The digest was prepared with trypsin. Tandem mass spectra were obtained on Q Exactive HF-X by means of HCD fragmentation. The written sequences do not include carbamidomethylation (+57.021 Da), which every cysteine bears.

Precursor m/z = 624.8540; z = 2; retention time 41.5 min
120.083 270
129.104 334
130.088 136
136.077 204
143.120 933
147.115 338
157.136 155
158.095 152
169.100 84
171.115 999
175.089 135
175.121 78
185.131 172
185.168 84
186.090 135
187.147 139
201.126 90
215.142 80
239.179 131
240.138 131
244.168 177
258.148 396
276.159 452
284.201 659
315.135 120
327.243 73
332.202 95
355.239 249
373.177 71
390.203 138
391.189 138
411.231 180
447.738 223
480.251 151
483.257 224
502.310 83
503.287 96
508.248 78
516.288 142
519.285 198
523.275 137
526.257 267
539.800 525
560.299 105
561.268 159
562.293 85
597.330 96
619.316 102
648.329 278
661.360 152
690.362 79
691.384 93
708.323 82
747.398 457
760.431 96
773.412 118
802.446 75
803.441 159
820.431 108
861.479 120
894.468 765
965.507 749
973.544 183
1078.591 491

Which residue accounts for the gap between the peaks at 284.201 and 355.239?
That is a gap of 71.038, so it matches alanine (A) (residue mass 71.037).

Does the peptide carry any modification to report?
No reportable modification.

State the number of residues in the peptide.
11 amino acid residues.

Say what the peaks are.
147.12 = y(1)+ +K; 276.16 = y(2)+ +E; 391.19 = y(3)+ +D; 519.29 = y(4)+ +K; 648.33 = y(5)+ +E; 747.40 = y(6)+ +V; 894.47 = y(7)+ +F; 447.74 = y(7)++; 965.51 = y(8)+ +A; 483.26 = y(8)++; 1078.59 = y(9)+ +L; 539.80 = y(9)++; 171.12 = b(2)+ +AV; 284.20 = b(3)+ +L; 355.24 = b(4)+ +A; 502.31 = b(5)+ +F; 973.54 = b(9)+; 129.10 = y(1)-H2O+; 130.09 = y(1)-NH3+; 258.15 = y(2)-H2O+; 373.18 = y(3)-H2O+; 143.12 = a(2)+; 327.24 = a(4)+; 157.14 = int(LA-CO); 185.13 = int(LA); 332.20 = int(LAF); 120.08 = imm(F)

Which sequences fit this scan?
AVLAFVEKDEK
Assignment confidence: very strong

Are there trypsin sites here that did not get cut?
The enzyme failed to cut after K8, giving a count of 1.

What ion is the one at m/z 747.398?
Peak at m/z 747.398, assigned y(6)+: the last 6 residues (VEKDEK), charge 1+.

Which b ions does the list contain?
b2, b3, b4, b5 and b9.

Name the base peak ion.
Identity of m/z 171.115: b(2)+ - the first 2 residues (AV), charge 1+.